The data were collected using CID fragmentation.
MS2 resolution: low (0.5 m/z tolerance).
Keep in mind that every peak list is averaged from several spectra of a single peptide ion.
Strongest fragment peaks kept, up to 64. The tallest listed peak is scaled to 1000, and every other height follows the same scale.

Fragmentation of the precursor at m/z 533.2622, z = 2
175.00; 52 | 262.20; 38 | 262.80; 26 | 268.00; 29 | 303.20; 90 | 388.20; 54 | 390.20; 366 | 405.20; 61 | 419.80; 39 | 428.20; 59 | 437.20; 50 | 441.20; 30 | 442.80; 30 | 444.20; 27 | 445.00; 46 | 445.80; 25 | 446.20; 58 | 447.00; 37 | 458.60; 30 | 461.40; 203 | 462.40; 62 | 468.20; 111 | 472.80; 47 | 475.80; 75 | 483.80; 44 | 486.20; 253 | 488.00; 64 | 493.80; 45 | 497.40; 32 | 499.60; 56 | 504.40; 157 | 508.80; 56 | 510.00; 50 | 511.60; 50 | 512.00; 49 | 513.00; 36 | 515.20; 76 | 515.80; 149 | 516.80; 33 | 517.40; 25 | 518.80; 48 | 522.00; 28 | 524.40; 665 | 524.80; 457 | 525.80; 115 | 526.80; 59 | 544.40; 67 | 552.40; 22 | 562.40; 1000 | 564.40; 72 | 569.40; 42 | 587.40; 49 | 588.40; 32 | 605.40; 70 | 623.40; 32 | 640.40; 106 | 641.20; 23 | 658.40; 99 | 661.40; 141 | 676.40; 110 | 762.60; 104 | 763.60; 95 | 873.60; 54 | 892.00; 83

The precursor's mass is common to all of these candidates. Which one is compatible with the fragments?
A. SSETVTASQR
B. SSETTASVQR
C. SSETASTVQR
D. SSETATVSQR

Choice A, SSETVTASQR. The b and y ion matches total 13 for A, 7 for B, 8 for C and 10 for D.

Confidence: 99%
Peak identities: 303.20 = y2, 390.20 = y3, 405.20 = b4, 461.40 = y4, 462.40 = y4 M+1, 486.20 = b5-H2O, 504.40 = b5, 524.40 = parent-H2O^2, 544.40 = y5-H2O, 562.40 = y5, 587.40 = b6-H2O, 605.40 = b6, 658.40 = b7-H2O, 661.40 = y6, 676.40 = b7, 762.60 = y7